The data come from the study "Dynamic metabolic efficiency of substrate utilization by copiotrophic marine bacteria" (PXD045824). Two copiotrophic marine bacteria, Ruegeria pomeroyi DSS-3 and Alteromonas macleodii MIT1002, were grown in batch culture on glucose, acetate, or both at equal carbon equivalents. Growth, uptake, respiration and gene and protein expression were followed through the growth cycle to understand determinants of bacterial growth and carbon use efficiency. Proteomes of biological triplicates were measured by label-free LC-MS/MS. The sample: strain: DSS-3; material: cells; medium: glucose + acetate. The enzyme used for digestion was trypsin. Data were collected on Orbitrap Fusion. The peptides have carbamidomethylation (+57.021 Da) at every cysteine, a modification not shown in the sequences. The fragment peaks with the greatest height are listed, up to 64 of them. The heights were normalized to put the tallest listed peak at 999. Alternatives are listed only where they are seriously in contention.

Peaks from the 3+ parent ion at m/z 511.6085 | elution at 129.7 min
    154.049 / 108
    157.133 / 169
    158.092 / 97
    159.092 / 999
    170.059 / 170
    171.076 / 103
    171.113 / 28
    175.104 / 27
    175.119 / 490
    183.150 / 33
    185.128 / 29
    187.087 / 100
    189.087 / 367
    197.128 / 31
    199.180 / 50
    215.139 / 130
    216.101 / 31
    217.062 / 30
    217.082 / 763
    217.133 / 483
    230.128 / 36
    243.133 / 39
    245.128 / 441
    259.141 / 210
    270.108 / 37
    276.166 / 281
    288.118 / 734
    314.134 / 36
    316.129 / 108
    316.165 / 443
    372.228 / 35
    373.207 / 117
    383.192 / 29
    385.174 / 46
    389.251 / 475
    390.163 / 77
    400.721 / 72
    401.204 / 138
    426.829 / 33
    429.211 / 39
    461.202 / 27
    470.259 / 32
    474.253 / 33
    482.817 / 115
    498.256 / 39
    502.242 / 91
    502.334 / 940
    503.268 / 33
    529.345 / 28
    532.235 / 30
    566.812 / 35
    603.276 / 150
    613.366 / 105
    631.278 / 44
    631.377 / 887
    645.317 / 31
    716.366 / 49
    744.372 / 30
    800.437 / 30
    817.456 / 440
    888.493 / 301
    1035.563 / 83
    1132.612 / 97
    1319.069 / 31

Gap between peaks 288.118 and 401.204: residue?
Delta = 113.086; match: leucine or isoleucine (L/I) (residue mass 113.084).

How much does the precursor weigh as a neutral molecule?
It is 1531.804 Da, since (m/z − 1.00728) × 3 gives that value.

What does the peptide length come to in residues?
Length: 13 residues.

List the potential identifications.
  SEAIPFAWELITR | 0.99

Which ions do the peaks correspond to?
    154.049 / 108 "none"
    157.133 / 169 "AI-CO internal"
    158.092 / 97 "y1-NH3"
    159.092 / 999 "imm(W)"
    170.059 / 170 "none"
    171.076 / 103 "none"
    171.113 / 28 "none"
    175.104 / 27 "none"
    175.119 / 490 "y1"
    183.150 / 33 "none"
    185.128 / 29 "AI internal"
    187.087 / 100 "none"
    189.087 / 367 "a2"
    197.128 / 31 "IT-H2O internal"
    199.180 / 50 "none"
    215.139 / 130 "IT internal"
    216.101 / 31 "none"
    217.062 / 30 "none"
    217.082 / 763 "b2"
    217.133 / 483 "PF-CO internal"
    230.128 / 36 "none"
    243.133 / 39 "EL internal"
    245.128 / 441 "PF internal"
    259.141 / 210 "y2-NH3"
    270.108 / 37 "b3-H2O"
    276.166 / 281 "y2"
    288.118 / 734 "b3"
    314.134 / 36 "none"
    316.129 / 108 "WE internal"
    316.165 / 443 "PFA internal"
    372.228 / 35 "y3-NH3"
    373.207 / 117 "a4"
    383.192 / 29 "b4-H2O"
    385.174 / 46 "none"
    389.251 / 475 "y3"
    390.163 / 77 "none"
    400.721 / 72 "y6-NH3(2+)"
    401.204 / 138 "b4"
    426.829 / 33 "none"
    429.211 / 39 "WEL internal"
    461.202 / 27 "none"
    470.259 / 32 "a5"
    474.253 / 33 "none"
    482.817 / 115 "none"
    498.256 / 39 "b5"
    502.242 / 91 "PFAW internal"
    502.334 / 940 "y4"
    503.268 / 33 "none"
    529.345 / 28 "none"
    532.235 / 30 "none"
    566.812 / 35 "y9(2+)"
    603.276 / 150 "none"
    613.366 / 105 "y5-H2O"
    631.278 / 44 "none"
    631.377 / 887 "y5"
    645.317 / 31 "none"
    716.366 / 49 "b7"
    744.372 / 30 "PFAWEL internal"
    800.437 / 30 "y6-NH3"
    817.456 / 440 "y6"
    888.493 / 301 "y7"
    1035.563 / 83 "y8"
    1132.612 / 97 "y9"
    1319.069 / 31 "none"

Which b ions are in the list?
b2, b3, b4, b5 and b7.